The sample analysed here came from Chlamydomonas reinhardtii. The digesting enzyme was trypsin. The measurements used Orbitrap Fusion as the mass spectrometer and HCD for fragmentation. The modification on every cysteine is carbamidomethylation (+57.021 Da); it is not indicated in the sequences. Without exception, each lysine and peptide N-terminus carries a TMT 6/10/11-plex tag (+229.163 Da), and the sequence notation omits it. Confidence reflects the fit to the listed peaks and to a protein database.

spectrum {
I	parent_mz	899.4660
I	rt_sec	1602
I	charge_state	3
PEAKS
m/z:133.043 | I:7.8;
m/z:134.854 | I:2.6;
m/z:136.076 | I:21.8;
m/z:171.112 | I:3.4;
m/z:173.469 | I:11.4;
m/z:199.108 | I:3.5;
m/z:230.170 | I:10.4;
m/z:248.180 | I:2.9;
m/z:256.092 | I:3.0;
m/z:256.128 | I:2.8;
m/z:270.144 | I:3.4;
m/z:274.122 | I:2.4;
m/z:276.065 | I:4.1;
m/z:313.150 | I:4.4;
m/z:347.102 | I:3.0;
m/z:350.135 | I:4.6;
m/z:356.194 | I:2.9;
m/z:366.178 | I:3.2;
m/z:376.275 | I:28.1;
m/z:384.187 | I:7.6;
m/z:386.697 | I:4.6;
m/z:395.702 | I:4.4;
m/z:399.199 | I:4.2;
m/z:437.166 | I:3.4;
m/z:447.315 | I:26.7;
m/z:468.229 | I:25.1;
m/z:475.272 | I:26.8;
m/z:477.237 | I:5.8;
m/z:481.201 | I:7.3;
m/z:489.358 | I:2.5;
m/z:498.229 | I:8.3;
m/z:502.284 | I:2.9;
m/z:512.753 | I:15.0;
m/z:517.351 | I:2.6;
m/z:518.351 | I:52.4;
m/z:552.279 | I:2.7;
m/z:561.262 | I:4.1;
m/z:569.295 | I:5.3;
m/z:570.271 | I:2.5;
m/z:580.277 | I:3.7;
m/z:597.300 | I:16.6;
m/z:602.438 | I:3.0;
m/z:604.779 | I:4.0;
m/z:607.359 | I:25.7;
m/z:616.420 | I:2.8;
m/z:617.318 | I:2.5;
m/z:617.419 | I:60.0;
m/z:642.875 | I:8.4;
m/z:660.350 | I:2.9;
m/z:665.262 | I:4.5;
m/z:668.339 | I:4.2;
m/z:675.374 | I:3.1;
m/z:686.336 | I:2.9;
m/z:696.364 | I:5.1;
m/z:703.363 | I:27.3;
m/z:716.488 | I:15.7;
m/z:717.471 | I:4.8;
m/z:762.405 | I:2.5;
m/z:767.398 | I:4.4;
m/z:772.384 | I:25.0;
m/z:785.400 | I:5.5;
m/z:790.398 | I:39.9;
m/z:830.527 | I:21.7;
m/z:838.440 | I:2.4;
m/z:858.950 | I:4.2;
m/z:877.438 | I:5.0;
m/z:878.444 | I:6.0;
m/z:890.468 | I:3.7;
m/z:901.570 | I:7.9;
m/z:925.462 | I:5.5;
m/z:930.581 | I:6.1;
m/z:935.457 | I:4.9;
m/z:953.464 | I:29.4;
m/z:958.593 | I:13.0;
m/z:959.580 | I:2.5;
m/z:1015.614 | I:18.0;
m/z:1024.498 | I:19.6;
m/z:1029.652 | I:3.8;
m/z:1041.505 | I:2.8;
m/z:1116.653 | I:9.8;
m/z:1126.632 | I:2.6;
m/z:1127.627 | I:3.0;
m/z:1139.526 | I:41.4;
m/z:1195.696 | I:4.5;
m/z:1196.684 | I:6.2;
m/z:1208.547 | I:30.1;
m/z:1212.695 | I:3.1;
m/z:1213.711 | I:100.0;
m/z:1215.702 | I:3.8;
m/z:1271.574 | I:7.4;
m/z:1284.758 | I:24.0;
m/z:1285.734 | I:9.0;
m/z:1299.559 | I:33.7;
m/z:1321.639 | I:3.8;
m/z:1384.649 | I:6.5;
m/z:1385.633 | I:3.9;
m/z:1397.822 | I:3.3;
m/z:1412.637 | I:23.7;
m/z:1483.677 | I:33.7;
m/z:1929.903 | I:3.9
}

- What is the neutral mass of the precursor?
  The neutral mass is 2695.376 Da, from (m/z − 1.00728) × 3.

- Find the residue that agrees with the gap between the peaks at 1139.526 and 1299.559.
  The gap equals 160.033 and corresponds to cysteine (C) with carbamidomethylation, which has a residue mass of 160.031.

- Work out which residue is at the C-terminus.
  K, lysine.

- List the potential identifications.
  SGTPMSYADCIAPTGGANVVAAK
Conf.: firm
Other candidates: nothing close

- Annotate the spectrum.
  immonium C(cam) (133.043), immonium Y (136.076), internal VA (171.112), internal TP (199.108), intact tag (230.170), internal GTP (256.128), internal APT (270.144), internal CI (274.122), internal DC (276.065), internal PTGG (313.150), internal ADC (347.102), internal YAD (350.135), y(1) (376.275), internal PTGGA (384.187), internal SYAD (437.166), y(2) (447.315), b(3) (475.272), internal PTGGAN (498.229), y(3) (518.351), y(11)++ (607.359), y(4) (617.419), y(12)++ (642.875), internal PMSYAD (665.262), a(5) (675.374), b(5) (703.363), y(5) (716.488), a(6) (762.405), b(6)-H2O (772.384), b(6) (790.398), y(6) (830.527), y(7) (901.570), a(7) (925.462), b(7)-H2O (935.457), b(7) (953.464), y(8) (958.593), y(9) (1015.614), b(8) (1024.498), y(10) (1116.653), b(9) (1139.526), y(11)-H2O (1195.696), y(11)-NH3 (1196.684), y(11) (1213.711), y(12) (1284.758), b(10) (1299.559), a(11) (1384.649), y(13) (1397.822), b(11) (1412.637), b(12) (1483.677)

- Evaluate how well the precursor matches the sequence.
  Computed m/z 899.4644, giving +1.7 ppm error.

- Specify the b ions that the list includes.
  b3, b5, b6, b7, b8, b9, b10, b11 and b12.

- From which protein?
  FAS1 domain-containing protein (CHLRE_09g394200v5, A0A2K3DDA0), residues 1335 to 1357; the same sequence is also encoded elsewhere (other genes: 1).